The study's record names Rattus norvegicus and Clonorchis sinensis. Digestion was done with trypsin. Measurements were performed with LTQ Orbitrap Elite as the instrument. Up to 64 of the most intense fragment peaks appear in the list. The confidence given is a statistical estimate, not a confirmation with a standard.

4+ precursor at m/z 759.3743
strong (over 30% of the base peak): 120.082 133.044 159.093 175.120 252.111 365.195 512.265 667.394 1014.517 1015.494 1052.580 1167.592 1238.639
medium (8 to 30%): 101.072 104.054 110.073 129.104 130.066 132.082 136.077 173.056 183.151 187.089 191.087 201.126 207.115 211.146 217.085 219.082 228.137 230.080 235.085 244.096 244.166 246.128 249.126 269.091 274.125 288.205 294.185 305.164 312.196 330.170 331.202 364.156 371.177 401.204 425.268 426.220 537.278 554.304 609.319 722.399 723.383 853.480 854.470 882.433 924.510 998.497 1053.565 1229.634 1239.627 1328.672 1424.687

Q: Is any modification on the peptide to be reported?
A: Yep: carbamidomethylation on C7 and deamidation on N18.

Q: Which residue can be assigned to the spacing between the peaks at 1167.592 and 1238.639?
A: Gap 71.047: alanine (A), residue mass 71.037.

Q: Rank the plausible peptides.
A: NHLFPLC(+57.02)IGGGNDQSWAN(+0.98)GAAWIEHLR [98%]

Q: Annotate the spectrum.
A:
101.072  immonium Q
110.073  immonium H
120.082  immonium F
133.044  immonium C(cam)
159.093  immonium W
173.056  internal N(+0.98)G
175.120  y_1
183.151  internal PL-CO
211.146  internal PL
228.137  internal IGG
230.080  internal ND
235.085  b_2-NH3
244.096  internal DQ
246.128  internal LC(+57.02)-CO
252.111  b_2
274.125  internal LC(+57.02)
288.205  y_2
305.164  b_5^2+
365.195  b_3
371.177  internal PLC(+57.02)
425.268  y_3
512.265  b_4
537.278  y_4-NH3
554.304  y_4
609.319  b_5
667.394  y_5
722.399  b_6
853.480  y_6
882.433  b_7
924.510  y_7
1052.580  y_9
1167.592  y_10
1238.639  y_11

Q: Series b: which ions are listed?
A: b2, b3, b4, b5, b6 and b7.

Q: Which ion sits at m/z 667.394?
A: The ion observed at m/z 667.394 is y_5. It represents the last 5 residues (IEHLR), charge 1+.

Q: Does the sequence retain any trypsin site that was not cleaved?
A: No.